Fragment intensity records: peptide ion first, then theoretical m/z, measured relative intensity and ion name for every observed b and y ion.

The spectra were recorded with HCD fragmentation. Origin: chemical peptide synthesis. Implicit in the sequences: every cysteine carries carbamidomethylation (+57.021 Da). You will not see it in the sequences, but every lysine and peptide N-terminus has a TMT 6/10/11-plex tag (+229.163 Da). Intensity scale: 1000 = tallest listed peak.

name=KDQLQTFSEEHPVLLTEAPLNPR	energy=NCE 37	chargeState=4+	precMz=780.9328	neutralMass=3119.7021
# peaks
175.119/203 [y1]
272.172/101 [y2]
294.218/38 [b1++]
351.731/291 [b2++]
415.760/76 [b3++]
472.302/63 [b4++]
536.332/165 [b5++]
586.856/127 [b6++]
596.352/228 [y5]
601.321/279 [y16+++]
633.672/139 [b12+++]
660.390/203 [b7++]
666.695/203 [b13+++]
667.389/354 [y6]
702.455/63 [b2]
703.906/165 [b8++]
704.389/215 [b14+++]
768.427/443 [b9++]
775.767/51 [b16+++]
796.431/177 [y7]
830.514/76 [b3]
832.948/1000 [b10++]
897.479/443 [y8]
901.478/114 [y16++]
1010.563/392 [y9]
1123.647/329 [y10]
1222.715/89 [y11]
1319.772/190 [b7]
//

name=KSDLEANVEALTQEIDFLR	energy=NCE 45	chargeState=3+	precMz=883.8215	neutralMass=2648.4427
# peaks
175.119/320 [y1]
288.203/50 [y2]
294.218/20 [b1++]
337.734/30 [b2++]
395.247/1000 [b3++]
435.271/440 [y3]
451.789/130 [b4++]
516.310/680 [b5++]
550.298/70 [y4]
551.829/310 [b6++]
587.428/60 [b1]
608.851/580 [b7++]
658.385/90 [b8++]
663.382/90 [y5]
674.460/20 [b2]
722.906/80 [b9++]
758.425/30 [b10++]
789.487/210 [b3]
792.425/60 [y6]
920.484/40 [y7]
1021.531/110 [y8]
1031.614/110 [b5]
1102.651/50 [b6]
1134.615/50 [y9]
1205.652/70 [y10]
1216.694/80 [b7]
1334.695/50 [y11]
1433.763/10 [y12]
1444.805/10 [b9]
//

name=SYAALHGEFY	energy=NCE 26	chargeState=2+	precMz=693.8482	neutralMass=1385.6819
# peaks
182.081/10 [y1]
329.150/70 [y2]
436.745/230 [b6++]
465.256/250 [b7++]
480.266/10 [b2]
515.214/10 [y4]
529.777/1000 [b8++]
551.303/40 [b3]
603.311/500 [b9++]
622.340/200 [b4]
652.273/120 [y5]
735.424/480 [b5]
765.357/20 [y6]
872.483/90 [b6]
929.504/20 [b7]
1058.547/10 [b8]
//

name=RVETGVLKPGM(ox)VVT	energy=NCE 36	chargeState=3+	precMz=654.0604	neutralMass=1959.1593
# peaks
120.066/70 [y1]
193.639/20 [b1++]
219.134/90 [y2]
307.695/60 [b3++]
358.219/10 [b4++]
386.271/30 [b1]
386.729/40 [b5++]
436.264/140 [b6++]
492.806/90 [b7++]
614.382/180 [b3]
619.312/70 [y6]
671.435/1000 [b8++]
748.472/100 [b10++]
772.451/20 [b5]
821.989/190 [b11++]
871.520/140 [b6]
976.570/10 [y7]
984.604/40 [b7]
//

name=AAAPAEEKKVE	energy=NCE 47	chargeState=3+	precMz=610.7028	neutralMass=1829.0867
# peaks
301.207/650 [b1]
372.244/1000 [b2]
443.282/830 [b3]
481.326/40 [y4++]
540.334/50 [b4]
604.387/200 [y3]
610.369/50 [y6++]
611.371/140 [b5]
613.861/70 [b8++]
694.414/230 [y8++]
729.932/70 [y9++]
740.414/210 [b6]
765.451/30 [y10++]
869.457/180 [b7]
961.645/50 [y4]
1290.767/30 [y7]
1387.820/110 [y8]
//

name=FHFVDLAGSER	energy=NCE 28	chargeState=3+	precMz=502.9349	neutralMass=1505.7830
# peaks
175.119/40 [y1]
257.652/150 [b2++]
316.672/10 [y6++]
331.187/470 [b3++]
377.239/50 [b1]
380.721/170 [b4++]
391.194/20 [y3]
438.234/1000 [b5++]
448.215/350 [y4]
494.776/160 [b6++]
514.298/610 [b2]
519.252/450 [y5]
530.295/70 [b7++]
558.806/10 [b8++]
632.336/220 [y6]
661.366/130 [b3]
747.363/560 [y7]
760.434/20 [b4]
846.432/140 [y8]
875.461/70 [b5]
993.500/20 [y9]
//

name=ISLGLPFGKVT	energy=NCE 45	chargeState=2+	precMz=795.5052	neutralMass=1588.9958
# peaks
343.254/790 [b1]
430.286/840 [b2]
543.370/330 [b3]
576.392/60 [y3]
600.392/1000 [b4]
633.413/150 [y4]
713.476/240 [b5]
780.482/50 [y5]
810.529/10 [b6]
877.534/230 [y6]
957.597/20 [b7]
990.619/10 [y7]
1014.619/10 [b8]
1047.640/20 [y8]
1247.756/10 [y10]
//

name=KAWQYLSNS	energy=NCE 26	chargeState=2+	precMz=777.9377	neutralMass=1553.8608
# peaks
220.093/90 [y2]
307.125/90 [y3]
420.209/40 [y4]
486.805/470 [b4++]
568.337/880 [b5++]
583.272/30 [y5]
587.428/110 [b1]
624.879/1000 [b6++]
658.465/70 [b2]
668.395/600 [b7++]
725.416/430 [b8++]
844.545/70 [b3]
972.603/100 [b4]
1135.666/70 [b5]
1248.750/50 [b6]
1335.782/10 [b7]
//

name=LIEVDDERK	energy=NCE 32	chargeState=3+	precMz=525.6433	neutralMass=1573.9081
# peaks
266.692/70 [y2++]
331.213/1000 [y3++]
343.254/50 [b1]
376.276/50 [y1]
388.727/220 [y4++]
456.338/40 [b2]
495.775/80 [y6++]
560.296/10 [y7++]
585.381/90 [b3]
600.327/10 [b8++]
616.838/60 [y8++]
684.449/30 [b4]
799.476/120 [b5]
914.503/370 [b6]
1043.546/10 [b7]
//

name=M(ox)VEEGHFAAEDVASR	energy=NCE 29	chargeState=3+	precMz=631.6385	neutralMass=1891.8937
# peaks
175.119/50 [y1]
262.151/10 [y2]
333.188/30 [y3]
377.206/10 [b1]
432.257/200 [y4]
464.723/1000 [b6++]
476.274/20 [b2]
483.238/30 [y9++]
538.258/500 [b7++]
547.283/120 [y5]
551.767/110 [y10++]
573.776/430 [b8++]
580.278/190 [y11++]
605.317/60 [b3]
609.295/210 [b9++]
644.799/60 [y12++]
673.816/90 [b10++]
676.326/210 [y6]
731.330/190 [b11++]
734.359/110 [b4]
747.363/460 [y7]
758.855/20 [y14++]
780.864/40 [b12++]
791.381/300 [b5]
816.382/40 [b13++]
818.400/720 [y8]
859.898/10 [b14++]
928.440/70 [b6]
965.469/510 [y9]
//

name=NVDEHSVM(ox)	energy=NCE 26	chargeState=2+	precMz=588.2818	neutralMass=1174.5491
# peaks
166.053/330 [y1]
265.122/287 [y2]
352.154/160 [y3]
412.709/521 [b5++]
456.225/1000 [b6++]
505.759/553 [b7++]
558.308/372 [b3]
618.255/223 [y5]
687.351/298 [b4]
824.410/426 [b5]
911.442/404 [b6]
//